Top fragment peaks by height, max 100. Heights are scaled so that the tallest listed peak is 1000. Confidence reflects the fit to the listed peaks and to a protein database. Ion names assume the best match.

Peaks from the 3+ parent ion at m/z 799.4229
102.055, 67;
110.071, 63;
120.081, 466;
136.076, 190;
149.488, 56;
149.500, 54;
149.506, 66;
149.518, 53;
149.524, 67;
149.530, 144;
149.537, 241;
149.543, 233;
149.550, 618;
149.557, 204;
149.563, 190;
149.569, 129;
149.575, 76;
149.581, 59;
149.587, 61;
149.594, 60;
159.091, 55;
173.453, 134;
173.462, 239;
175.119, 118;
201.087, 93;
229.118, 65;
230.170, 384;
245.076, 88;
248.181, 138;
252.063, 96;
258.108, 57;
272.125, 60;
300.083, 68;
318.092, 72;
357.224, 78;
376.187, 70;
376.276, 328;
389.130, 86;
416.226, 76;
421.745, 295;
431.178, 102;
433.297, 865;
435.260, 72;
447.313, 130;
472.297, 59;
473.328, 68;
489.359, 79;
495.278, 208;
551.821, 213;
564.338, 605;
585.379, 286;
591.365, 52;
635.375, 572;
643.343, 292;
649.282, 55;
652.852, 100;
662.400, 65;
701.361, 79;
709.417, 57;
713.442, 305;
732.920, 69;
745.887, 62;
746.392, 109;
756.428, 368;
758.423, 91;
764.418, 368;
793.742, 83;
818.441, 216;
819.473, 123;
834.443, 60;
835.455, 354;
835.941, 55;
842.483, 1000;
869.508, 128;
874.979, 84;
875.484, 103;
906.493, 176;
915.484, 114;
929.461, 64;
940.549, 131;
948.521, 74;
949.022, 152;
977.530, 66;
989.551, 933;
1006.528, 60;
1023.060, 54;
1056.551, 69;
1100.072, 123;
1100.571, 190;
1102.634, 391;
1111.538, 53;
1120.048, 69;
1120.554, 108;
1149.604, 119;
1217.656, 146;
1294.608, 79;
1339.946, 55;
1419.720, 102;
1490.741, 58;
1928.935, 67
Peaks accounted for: [(376.276, "y1"), (433.297, "y2"), (564.338, "y3"), (635.375, "y4"), (764.418, "y5"), (835.455, "y6"), (906.493, "y7"), (977.530, "y8"), (1294.608, "y11"), (472.297, "b2"), (585.379, "b3"), (713.442, "b4"), (842.483, "b5"), (989.551, "b6"), (1102.634, "b7"), (1217.656, "b8"), (1419.720, "b10"), (793.742, "parent-17(3+)"), (201.087, "int AE"), (229.118, "int ID"), (258.108, "int QE"), (272.125, "int AAE"), (300.083, "int DSD-18"), (318.092, "int DSD"), (376.187, "int FID"), (389.130, "int DSDA"), (431.178, "int IDSD"), (102.055, "imm(E)"), (120.081, "imm(F)"), (230.170, "tag ion")]
Rank 1: [TMT6plex]-ELLQEFIDSDAAAEAMGK[TMT6plex]
Match probability: 99%
Mods: a TMT 6/10/11-plex tag on the N-terminus and a TMT 6/10/11-plex tag on K18 | Formula: C99[13C]8H172N22[15N]2O35S | Theoretical neutral mass: 2395.2347 Da | Precursor error: +5.1 ppm | Intensity explained: 50% | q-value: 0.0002 | Protein's organism: Homo sapiens | Neutral mass: 2395.247 Da | Stretches of unproven order: E1-L2, S9-D10

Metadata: Origin (species): Homo sapiens. Conditions of this sample: material: sperm from semen; clinical group: normal. The peptides come from proteins digested with trypsin. MS instrument: Orbitrap Fusion | fragmentation: HCD.